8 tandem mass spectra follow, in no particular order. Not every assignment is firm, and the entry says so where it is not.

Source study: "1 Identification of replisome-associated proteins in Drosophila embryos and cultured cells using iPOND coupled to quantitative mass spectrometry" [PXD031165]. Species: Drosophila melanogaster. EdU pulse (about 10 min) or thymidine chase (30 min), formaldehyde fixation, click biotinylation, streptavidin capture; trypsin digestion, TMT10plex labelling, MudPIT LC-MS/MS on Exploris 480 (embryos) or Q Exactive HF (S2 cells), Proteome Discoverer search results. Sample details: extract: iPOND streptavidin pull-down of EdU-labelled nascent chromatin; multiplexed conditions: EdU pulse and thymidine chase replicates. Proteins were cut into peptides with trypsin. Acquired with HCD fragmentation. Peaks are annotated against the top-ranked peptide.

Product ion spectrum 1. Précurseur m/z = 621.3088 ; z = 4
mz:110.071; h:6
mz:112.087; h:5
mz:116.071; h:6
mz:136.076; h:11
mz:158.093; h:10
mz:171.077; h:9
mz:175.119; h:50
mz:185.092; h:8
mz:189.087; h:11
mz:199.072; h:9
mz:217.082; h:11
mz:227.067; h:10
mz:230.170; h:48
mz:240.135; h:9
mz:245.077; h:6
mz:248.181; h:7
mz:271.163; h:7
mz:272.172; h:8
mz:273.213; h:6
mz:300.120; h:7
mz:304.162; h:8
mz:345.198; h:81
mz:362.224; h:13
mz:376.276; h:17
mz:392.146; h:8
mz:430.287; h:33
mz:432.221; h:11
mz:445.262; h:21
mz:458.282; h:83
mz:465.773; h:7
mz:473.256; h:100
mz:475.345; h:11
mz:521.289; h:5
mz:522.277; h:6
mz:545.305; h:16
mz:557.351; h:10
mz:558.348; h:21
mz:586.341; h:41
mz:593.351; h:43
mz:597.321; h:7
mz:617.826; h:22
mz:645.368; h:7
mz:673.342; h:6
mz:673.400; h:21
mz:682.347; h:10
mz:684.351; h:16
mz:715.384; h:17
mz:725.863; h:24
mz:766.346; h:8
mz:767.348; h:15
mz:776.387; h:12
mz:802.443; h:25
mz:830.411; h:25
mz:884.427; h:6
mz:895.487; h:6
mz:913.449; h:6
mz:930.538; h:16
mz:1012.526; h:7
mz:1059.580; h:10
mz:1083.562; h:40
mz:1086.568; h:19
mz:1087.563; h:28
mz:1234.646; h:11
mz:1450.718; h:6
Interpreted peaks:
376.276 y1 +K[TMT6plex]
1234.646 y5
617.826 y5(2+)
682.347 y6(2+) +E
1450.718 y7 +S
725.863 y7(2+)
776.387 y8(2+) +T
884.427 y10(2+) +DT
345.198 b1 +[TMT6plex]-D
473.256 b2 +Q
586.341 b3 +I
715.384 b4 +E
830.411 b5 +D
673.342 y6-H2O(2+)
913.449 b6-H2O
445.262 a2
558.348 a3
136.076 Imm-Y
230.170 tag ion
Peptide candidates:
#1 [TMT6plex]-DQIEDTTSEY[Phospho]EK[TMT6plex]EK[TMT6plex] (confidence 99%)

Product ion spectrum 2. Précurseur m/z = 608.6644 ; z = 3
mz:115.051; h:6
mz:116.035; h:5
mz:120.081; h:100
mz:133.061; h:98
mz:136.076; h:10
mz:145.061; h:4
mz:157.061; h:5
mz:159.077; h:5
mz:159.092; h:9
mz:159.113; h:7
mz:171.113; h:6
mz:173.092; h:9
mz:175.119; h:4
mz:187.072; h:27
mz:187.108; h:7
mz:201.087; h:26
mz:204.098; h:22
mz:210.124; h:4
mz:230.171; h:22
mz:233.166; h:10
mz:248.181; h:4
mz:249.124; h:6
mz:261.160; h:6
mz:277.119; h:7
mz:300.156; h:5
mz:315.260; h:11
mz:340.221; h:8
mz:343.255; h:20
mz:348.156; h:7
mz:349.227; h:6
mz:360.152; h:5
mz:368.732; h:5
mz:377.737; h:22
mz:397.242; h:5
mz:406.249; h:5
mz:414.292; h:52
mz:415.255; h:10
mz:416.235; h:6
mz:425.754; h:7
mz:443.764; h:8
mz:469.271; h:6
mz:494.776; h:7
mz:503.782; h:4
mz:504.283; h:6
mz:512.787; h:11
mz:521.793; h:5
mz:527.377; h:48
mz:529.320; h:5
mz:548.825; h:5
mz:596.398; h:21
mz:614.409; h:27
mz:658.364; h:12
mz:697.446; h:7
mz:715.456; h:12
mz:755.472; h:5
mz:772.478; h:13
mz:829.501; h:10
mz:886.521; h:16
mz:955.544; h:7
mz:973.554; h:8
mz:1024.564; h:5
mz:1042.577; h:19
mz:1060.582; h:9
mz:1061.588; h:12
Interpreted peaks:
133.061 y1 +N
204.098 y2 +A
343.255 b1 +[TMT6plex]-I
414.292 b2 +A
527.377 b3 +L
614.409 b4 +S
715.456 b5 +T
772.478 b6 +G
829.501 b7 +G
886.521 b8 +G
973.554 b9 +S
1060.582 b10 +S
115.051 y1-H2O
116.035 y1-NH3
187.072 y2-NH3
300.156 y3-NH3
596.398 b4-H2O
697.446 b5-H2O
955.544 b9-H2O
1042.577 b10-H2O
315.260 a1
145.061 internal GS
159.077 internal TG
159.113 internal SV-CO
171.113 internal VA
173.092 internal AE-CO
187.108 internal SV
201.087 internal AE
233.166 internal FL-CO
249.124 internal EF-CO
261.160 internal FL
277.119 internal EF
348.156 internal AEF
120.081 Imm-F
230.171 tag ion
1061.588 b10 isotope
Peptide candidates:
#1 [TMT6plex]-IALSTGGGSSVAEFLAN as its M+1 isotope (confidence 99%)

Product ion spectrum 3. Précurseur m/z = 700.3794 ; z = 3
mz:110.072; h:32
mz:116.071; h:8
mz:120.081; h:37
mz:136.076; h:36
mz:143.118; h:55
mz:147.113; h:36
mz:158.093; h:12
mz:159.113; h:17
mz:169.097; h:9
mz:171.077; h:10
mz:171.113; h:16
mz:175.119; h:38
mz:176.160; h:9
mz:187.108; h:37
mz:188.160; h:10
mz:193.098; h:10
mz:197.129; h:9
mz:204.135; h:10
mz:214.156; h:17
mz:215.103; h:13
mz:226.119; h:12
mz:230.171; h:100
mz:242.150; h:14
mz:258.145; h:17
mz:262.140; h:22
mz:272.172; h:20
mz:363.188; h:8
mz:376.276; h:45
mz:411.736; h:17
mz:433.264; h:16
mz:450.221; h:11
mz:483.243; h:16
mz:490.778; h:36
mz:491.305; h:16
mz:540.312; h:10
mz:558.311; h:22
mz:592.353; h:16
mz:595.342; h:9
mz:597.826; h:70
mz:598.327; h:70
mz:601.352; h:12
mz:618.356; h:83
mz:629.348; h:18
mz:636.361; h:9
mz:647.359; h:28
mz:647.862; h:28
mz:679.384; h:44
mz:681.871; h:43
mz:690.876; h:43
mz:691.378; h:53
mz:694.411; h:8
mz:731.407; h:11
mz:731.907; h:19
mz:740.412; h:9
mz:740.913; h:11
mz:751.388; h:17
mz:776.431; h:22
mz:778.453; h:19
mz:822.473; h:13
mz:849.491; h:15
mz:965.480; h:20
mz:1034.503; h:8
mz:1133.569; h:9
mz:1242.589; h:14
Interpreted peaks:
376.276 y1 +K[TMT6plex]
491.305 y2 +D
592.353 y3 +T
679.384 y4 +S
778.453 y5 +V
849.491 y6 +A
636.361 b3 +K[TMT6plex]YD
751.388 b4 +D
965.480 b6 +VD
483.243 b6(2+)
1133.569 b8-H2O
258.145 internal SVA
136.076 Imm-Y
230.171 tag ion
Peptide candidates:
#1 K[TMT6plex]YDDVDVSVAVSTDK[TMT6plex] (confidence 98%)

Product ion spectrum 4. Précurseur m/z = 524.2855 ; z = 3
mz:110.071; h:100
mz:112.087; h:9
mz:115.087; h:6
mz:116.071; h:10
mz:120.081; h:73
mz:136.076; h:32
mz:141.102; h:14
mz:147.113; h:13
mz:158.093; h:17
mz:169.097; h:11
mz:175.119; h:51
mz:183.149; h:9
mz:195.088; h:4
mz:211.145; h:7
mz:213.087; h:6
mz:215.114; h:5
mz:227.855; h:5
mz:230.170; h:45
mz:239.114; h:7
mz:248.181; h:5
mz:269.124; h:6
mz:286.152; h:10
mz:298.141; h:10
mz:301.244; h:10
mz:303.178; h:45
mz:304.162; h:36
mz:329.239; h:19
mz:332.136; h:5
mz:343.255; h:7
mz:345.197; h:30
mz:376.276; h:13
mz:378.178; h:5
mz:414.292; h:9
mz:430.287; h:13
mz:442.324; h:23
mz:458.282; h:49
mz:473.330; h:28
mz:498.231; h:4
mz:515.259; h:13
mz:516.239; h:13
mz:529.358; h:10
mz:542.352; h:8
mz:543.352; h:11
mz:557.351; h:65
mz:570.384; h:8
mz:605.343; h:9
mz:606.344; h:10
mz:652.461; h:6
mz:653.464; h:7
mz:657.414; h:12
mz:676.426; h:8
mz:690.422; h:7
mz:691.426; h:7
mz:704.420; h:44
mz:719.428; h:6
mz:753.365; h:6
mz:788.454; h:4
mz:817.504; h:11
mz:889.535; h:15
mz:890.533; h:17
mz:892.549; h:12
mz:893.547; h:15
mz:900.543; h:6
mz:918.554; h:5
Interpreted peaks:
175.119 y1 +R
304.162 y2 +Q[Deamidated]
516.239 y4 +PD
345.197 b1 +[TMT6plex]-D
458.282 b2 +L
557.351 b3 +V
704.420 b4 +F
817.504 b5 +I
918.554 b6 +T
158.093 y1-NH3
286.152 y2-H2O
498.231 y4-H2O
900.543 b6-H2O
430.287 a2
529.358 a3
676.426 a4
213.087 internal PD
239.114 internal TH
110.071 Imm-H
112.087 Imm-R-NH3
120.081 Imm-F
230.170 tag ion
Peptide candidates:
#1 [TMT6plex]-DLVFITHPDQ[Deamidated]R (confidence 55%)
#2 [TMT6plex]-DLVFITHPDQR as its M+1 isotope (confidence 30%)
A deamidated peptide is hard to tell from a heavier isotope of the unmodified one.

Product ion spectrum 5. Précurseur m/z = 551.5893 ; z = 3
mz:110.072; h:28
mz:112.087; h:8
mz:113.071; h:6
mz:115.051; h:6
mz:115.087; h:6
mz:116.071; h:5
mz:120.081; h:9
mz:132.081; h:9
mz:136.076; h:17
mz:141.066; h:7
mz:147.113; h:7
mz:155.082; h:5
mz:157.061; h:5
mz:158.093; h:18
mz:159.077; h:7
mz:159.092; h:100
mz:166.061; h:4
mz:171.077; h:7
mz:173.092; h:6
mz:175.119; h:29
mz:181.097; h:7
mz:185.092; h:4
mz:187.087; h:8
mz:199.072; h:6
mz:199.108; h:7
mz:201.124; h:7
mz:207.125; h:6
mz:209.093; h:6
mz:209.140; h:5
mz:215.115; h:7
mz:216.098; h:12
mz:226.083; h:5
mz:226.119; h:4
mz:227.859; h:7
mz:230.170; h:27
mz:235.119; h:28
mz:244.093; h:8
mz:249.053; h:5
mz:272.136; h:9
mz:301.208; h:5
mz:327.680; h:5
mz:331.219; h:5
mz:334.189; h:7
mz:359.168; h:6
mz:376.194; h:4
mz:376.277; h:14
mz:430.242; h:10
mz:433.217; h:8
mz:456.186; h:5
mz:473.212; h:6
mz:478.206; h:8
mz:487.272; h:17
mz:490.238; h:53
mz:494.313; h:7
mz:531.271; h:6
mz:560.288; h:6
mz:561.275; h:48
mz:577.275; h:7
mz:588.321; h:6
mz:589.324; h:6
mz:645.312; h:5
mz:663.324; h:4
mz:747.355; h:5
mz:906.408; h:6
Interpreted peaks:
175.119 y1 +R
376.194 y4 +SGG
433.217 y5 +G
490.238 y6 +G
561.275 y7 +A
747.355 y8 +W
244.093 b2 +NE
478.206 b4 +PH
577.275 b5 +V
906.408 b9
158.093 y1-NH3
215.115 y2-NH3
272.136 y3-NH3
359.168 y4-NH3
473.212 y6-NH3
226.083 b2-H2O
216.098 a2
115.051 internal GG
207.125 internal PH-CO
235.119 internal PH
334.189 internal PHV
110.072 Imm-H
112.087 Imm-R-NH3
159.092 Imm-W
Peptide candidates:
#1 NEPHVGGNTWAGGSGGR (confidence 99%)

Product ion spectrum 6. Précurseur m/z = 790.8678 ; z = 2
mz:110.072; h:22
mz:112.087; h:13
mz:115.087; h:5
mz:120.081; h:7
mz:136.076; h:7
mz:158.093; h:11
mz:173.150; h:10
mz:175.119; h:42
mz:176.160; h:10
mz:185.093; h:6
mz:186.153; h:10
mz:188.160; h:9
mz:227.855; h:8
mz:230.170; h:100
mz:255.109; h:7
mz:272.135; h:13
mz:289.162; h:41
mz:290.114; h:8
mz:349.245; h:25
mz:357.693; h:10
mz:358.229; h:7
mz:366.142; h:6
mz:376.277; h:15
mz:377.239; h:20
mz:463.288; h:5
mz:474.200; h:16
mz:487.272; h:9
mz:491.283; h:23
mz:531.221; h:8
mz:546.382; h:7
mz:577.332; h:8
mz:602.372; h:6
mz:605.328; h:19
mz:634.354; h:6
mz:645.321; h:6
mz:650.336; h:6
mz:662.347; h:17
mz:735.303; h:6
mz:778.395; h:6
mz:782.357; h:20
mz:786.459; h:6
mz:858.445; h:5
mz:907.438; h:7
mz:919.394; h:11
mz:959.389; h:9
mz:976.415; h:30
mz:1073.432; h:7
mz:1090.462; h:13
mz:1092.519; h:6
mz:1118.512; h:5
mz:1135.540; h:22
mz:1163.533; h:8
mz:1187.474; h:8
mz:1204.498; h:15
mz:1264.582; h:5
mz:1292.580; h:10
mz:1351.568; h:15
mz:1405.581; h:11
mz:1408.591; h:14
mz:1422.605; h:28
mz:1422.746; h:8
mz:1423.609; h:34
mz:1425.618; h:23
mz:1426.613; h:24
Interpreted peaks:
175.119 y1 +R
289.162 y2 +N
735.303 y6
919.394 y8 +PS
976.415 y9 +G
1090.462 y10 +N
1204.498 y11 +N
377.239 b1 +[TMT6plex]-F
491.283 b2 +N
605.328 b3 +N
662.347 b4 +G
1163.533 b9
1292.580 b10 +E
158.093 y1-NH3
272.135 y2-NH3
959.389 y9-NH3
1073.432 y10-NH3
1187.474 y11-NH3
645.321 b4-NH3
349.245 a1
463.288 a2
577.332 a3
634.354 a4
1135.540 a9
1264.582 a10
782.357 parent-NH3(2+)
185.093 internal PS
112.087 Imm-R-NH3
120.081 Imm-F
136.076 Imm-Y
230.170 tag ion
Peptide candidates:
#1 [TMT6plex]-FNNGPSN[Ammonia-loss]GYENR (confidence 65%)

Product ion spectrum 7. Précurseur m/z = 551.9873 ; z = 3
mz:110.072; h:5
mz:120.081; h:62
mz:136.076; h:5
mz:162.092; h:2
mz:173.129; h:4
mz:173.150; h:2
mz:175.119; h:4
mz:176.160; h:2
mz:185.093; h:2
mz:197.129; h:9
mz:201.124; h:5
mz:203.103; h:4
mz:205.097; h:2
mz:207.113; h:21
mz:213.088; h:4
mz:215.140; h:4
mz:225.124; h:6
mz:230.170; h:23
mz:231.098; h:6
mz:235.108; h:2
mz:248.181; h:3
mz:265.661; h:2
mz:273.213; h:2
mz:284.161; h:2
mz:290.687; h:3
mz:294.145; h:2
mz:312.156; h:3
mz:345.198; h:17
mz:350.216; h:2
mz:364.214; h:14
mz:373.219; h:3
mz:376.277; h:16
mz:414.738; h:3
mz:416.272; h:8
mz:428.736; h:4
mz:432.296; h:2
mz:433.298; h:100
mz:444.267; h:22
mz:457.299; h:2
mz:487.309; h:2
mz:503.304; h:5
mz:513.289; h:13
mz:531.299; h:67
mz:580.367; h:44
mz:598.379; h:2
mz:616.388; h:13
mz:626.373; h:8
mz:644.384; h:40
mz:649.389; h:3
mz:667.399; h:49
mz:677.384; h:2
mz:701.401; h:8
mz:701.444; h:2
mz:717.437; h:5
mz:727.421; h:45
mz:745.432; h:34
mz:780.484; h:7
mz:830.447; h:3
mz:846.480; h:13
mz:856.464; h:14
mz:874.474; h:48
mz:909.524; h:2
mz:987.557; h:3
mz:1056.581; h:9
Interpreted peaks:
376.277 y1 +K[TMT6plex]
433.298 y2 +G
580.367 y3 +F
290.687 y3(2+)
667.399 y4 +S
780.484 y5 +L
909.524 y6 +E
345.198 b1 +[TMT6plex]-D
444.267 b2 +V
531.299 b3 +S
644.384 b4 +L
745.432 b5 +T
874.474 b6 +E
987.557 b7 +L
649.389 y4-H2O
513.289 b3-H2O
626.373 b4-H2O
727.421 b5-H2O
856.464 b6-H2O
1056.581 b8-H2O
416.272 a2
503.304 a3
616.388 a4
717.437 a5
846.480 a6
173.129 internal SL-CO
197.129 internal LT-H2O
201.124 internal SL
203.103 internal TE-CO
205.097 internal FG
207.113 internal SF-CO
213.088 internal TE-H2O
215.140 internal LT
231.098 internal TE
235.108 internal SF
120.081 Imm-F
230.170 tag ion
Peptide candidates:
#1 [TMT6plex]-DVSLTELSFGK[TMT6plex] (confidence 99%)

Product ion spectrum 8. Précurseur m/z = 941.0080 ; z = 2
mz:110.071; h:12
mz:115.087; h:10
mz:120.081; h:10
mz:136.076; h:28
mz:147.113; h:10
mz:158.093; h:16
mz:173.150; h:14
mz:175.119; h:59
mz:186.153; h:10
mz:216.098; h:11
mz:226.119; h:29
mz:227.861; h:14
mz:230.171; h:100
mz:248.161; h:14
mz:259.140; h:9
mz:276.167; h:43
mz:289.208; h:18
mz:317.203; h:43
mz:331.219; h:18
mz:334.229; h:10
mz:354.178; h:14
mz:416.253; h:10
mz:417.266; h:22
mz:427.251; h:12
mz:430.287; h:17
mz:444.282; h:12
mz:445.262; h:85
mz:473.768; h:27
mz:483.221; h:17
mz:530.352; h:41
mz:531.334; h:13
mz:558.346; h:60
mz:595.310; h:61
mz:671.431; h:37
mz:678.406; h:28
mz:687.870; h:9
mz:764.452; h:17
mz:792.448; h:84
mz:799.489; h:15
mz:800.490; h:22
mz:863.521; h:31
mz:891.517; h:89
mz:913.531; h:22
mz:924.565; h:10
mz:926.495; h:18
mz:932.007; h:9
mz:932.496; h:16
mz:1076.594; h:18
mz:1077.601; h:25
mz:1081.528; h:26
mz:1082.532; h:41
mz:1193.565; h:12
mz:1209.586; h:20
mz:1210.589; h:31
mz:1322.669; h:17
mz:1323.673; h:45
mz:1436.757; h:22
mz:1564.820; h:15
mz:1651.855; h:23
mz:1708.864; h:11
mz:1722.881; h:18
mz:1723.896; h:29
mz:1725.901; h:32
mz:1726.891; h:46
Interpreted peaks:
175.119 y1 +R
276.167 y2 +T
1081.528 y10
1209.586 y11 +Q
1322.669 y12 +L
317.203 b1 +[TMT6plex]-S
445.262 b2 +Q
558.346 b3 +I
671.431 b4 +L
799.489 b5 +Q
913.531 b7 +GG
1076.594 b8 +Y
158.093 y1-NH3
259.140 y2-NH3
427.251 b2-H2O
289.208 a1
417.266 a2
530.352 a3
136.076 Imm-Y
230.171 tag ion
800.490 b5 isotope
1077.601 b8 isotope
1082.532 y10 isotope
1210.589 y11 isotope
1323.673 y12 isotope
Peptide candidates:
#1 [TMT6plex]-SQILQGGYLASQETR as its M+1 isotope (confidence 99%)